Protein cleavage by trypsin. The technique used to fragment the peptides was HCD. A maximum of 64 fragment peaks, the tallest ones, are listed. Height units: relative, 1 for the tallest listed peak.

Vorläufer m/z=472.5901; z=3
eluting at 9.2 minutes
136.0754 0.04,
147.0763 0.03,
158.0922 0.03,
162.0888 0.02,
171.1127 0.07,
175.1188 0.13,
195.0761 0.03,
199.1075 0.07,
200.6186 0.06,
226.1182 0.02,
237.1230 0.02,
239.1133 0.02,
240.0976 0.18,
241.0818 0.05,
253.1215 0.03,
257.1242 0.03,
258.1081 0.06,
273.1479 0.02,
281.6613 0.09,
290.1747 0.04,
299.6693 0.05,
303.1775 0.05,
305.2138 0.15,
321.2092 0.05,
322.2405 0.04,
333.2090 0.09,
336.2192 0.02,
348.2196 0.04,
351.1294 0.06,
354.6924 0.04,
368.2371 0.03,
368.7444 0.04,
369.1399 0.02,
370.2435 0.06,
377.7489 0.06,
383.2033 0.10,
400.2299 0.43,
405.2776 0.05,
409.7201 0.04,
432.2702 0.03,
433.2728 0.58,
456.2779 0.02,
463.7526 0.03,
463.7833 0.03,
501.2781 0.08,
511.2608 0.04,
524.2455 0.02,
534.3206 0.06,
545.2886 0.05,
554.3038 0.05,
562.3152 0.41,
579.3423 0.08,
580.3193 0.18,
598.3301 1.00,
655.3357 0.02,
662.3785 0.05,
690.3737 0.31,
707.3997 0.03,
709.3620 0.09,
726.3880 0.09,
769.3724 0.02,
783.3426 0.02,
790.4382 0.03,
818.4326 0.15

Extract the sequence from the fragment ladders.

The precursor ion (m/z 472.5901, charge 3+) has a neutral mass of 1414.748 Da.

y-ion ladder, read starting at the C-terminus, from H2O plus a proton (19.018):
y1 175.1188: +156.1010 = R
y? 303.1775: +128.0587 = possibly Q, or A + G (order not shown)
y? 400.2299: +97.0524 = P
y? 501.2781: +101.0482 = T
y? 598.3301: +97.0520 = P
y? 726.3880: +128.0579 = Q
Last y ion to whole peptide (MH+): 689.37 = an unread stretch

From the N-terminus, the b series, with one proton (1.007) as its origin:
b1 433.2728: +432.2655 = Q with the terminal +304.21
b2 562.3152: +129.0424 = E
b3 690.3737: +128.0585 = Q
b4 818.4326: +128.0589 = Q

That gives (tmtpro)-QEQQPTP<128.0587>R; these steps do not settle the rest.

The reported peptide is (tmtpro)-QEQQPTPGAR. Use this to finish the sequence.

GA accounts for the 128.0587 gap (calc. 128.059).
The peptide's calculated mass is 1414.749 Da.

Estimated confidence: 99%
Peaks accounted for: 158.0922 = y1-NH3, 171.1127 = int(PT-CO), 175.1188 = y1, 199.1075 = int(PT), 200.6186 = y4^2, 226.1182 = int(QP), 240.0976 = int(EQ-H2O), 257.1242 = int(QQ), 258.1081 = int(EQ), 299.6693 = y6^2, 303.1775 = y3, 305.2138 = tag ion, 354.6924 = y7-H2O^2, 383.2033 = y4-NH3, 400.2299 = y4, 405.2776 = a1, 433.2728 = b1, 501.2781 = y5, 534.3206 = a2, 545.2886 = b2-NH3, 562.3152 = b2, 580.3193 = y6-H2O, 598.3301 = y6, 662.3785 = a3, 690.3737 = b3, 709.3620 = y7-NH3, 726.3880 = y7, 790.4382 = a4, 818.4326 = b4